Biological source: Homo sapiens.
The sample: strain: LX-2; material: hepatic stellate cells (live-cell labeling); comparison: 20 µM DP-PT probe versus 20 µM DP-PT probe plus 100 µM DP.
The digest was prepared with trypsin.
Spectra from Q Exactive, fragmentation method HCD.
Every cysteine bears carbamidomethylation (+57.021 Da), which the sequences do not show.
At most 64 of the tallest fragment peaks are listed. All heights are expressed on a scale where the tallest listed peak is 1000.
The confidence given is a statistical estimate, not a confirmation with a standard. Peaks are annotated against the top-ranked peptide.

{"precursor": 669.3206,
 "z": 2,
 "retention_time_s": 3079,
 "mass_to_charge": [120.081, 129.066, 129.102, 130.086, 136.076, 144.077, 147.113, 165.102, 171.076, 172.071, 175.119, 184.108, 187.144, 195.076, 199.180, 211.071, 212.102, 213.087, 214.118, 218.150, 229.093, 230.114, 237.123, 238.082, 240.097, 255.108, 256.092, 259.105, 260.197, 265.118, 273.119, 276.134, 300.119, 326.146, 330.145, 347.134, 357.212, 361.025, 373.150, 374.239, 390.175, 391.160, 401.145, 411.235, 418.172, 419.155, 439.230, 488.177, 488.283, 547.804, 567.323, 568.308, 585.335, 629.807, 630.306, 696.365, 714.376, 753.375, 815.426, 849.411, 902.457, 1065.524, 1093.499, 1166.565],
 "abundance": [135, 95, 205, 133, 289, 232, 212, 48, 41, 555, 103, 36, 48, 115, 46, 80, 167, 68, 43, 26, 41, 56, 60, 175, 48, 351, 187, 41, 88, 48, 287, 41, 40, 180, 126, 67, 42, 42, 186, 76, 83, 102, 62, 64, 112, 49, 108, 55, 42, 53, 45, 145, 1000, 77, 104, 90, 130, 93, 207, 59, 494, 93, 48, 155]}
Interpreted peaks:
129.102: y1-H2O
130.086: y1-NH3
136.076: imm Y
144.077: a1
147.113: y1
172.071: b1
184.108: PN-CO internal
212.102: PN internal
229.093: NN internal
237.123: TY-CO internal
255.108: b2-H2O
256.092: b2-NH3
260.197: y2
265.118: TY internal
273.119: b2
326.146: PNN internal
357.212: y3-NH3
374.239: y3
418.172: b3-H2O
419.155: b3-NH3
439.230: PNNL internal
488.283: y4
568.308: y5-NH3
585.335: y5
696.365: y6-H2O
714.376: y6
815.426: y7
902.457: y8
1065.524: y9
1166.565: y10
Proposed peptide: [+43.0058]-QTYSTEPNNLK
P(correct): 0.90
Error: +0.6 ppm; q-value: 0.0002; Species: Homo sapiens; Order not fixed by the main ion series: none